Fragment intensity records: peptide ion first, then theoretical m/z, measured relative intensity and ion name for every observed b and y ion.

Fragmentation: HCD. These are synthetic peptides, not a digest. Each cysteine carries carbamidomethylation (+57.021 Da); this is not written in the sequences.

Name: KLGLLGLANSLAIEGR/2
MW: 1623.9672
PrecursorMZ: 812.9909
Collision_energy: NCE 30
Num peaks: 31
175.1190 7 y1
232.1404 28 y2
242.1863 12 b2
299.2078 7 b3
361.1830 16 y3
412.2918 22 b4
474.2671 9 y4
525.3759 35 b5
545.3042 13 y5
582.3973 11 b6
607.3486 3 y12^2
658.3882 7 y6
692.4014 2 y14^2
695.4814 19 b7
745.4203 14 y7
748.9434 5 y15^2
766.5186 11 b8
859.4632 30 y8
880.5615 4 b9
930.5003 54 y9
967.5935 2 b10
1043.5844 21 y10
1080.6776 4 b11
1100.6058 100 y11
1151.7147 4 b12
1213.6899 46 y12
1264.7987 4 b13
1326.7739 5 y13
1383.7954 19 y14
1393.8413 3 b14
1496.8795 2 y15

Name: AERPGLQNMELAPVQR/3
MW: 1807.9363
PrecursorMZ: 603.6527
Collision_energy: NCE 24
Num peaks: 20
175.1190 7 y1
250.1530 36 y4^2
285.6715 7 y5^2
357.1881 14 b3
376.7061 14 b7^2
433.7276 29 b8^2
499.2478 43 b9^2
499.2987 100 y4
563.7691 50 b10^2
570.3358 64 y5
620.3112 36 b11^2
624.3464 7 b6
655.8297 36 b12^2
683.4199 79 y6
726.8850 7 y13^2
752.4050 21 b7
812.4625 50 y7
866.4479 29 b8
943.5030 7 y8
1126.5310 14 b10

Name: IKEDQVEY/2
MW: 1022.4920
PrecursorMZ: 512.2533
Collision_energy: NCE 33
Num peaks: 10
182.0812 100 y1
242.1863 10 b2
307.6609 5 b5^2
311.1237 3 y2
371.2289 8 b3
486.2558 9 b4
614.3144 30 b5
713.3828 30 b6
842.4254 16 b7
910.4153 3 y7

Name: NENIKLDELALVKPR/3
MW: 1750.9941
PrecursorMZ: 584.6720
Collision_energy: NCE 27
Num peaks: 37
175.1190 5 y1
244.0928 41 b2
250.1712 11 y4^2
272.1717 22 y2
306.7132 38 y5^2
342.2318 38 y6^2
358.1357 25 b3
398.7738 23 y7^2
400.2667 59 y3
463.2951 12 y8^2
471.2198 17 b4
478.7378 12 b8^2
499.3351 100 y4
520.8086 12 y9^2
535.2798 23 b9^2
570.7984 36 b10^2
577.3506 47 y10^2
612.4191 83 y5
627.3405 7 b11^2
641.3981 70 y11^2
676.8746 2 b12^2
683.4563 64 y6
697.9401 28 y12^2
712.3988 5 b6
754.9616 60 y13^2
789.4485 1 b14^2
796.5403 6 y7
819.4828 7 y14^2
827.4258 9 b7
925.5829 2 y8
956.4683 40 b8
1040.6099 5 y9
1069.5524 14 b9
1140.5895 28 b10
1153.6940 5 y10
1253.6736 7 b11
1352.7421 1 b12

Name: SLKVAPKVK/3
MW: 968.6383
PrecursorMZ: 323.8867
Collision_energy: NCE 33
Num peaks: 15
147.1128 58 y1
201.1234 15 b2
236.1681 28 y4^2
246.1812 58 y2
271.6867 2 y5^2
321.2209 1 y6^2
329.2183 13 b3
374.2762 29 y3
385.2683 10 y7^2
428.2867 43 b4
471.3289 100 y4
499.3239 19 b5
542.3661 53 y5
641.4344 40 y6
769.5294 2 y7

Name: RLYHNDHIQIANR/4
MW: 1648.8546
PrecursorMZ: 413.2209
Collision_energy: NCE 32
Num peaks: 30
175.1190 25 y1
180.6031 1 y3^2
270.1924 13 b2
285.6610 9 b4^2
289.1619 16 y2
312.8193 12 b7^3
342.6824 9 b5^2
350.5140 3 b8^3
360.1990 84 y3
393.2002 13 b9^3
400.1959 54 b6^2
406.5427 1 y10^3
426.2459 7 y7^2
433.2558 38 b3
468.7254 100 b7^2
473.2831 86 y4
483.7594 2 y8^2
525.2674 14 b8^2
540.7809 5 y9^2
570.3147 16 b4
589.2967 12 b9^2
601.3416 59 y5
609.3104 3 y10^2
684.3576 10 b5
714.4257 15 y6
799.3846 75 b6
851.4846 2 y7
936.4435 10 b7
966.5115 1 y8
1080.5544 1 y9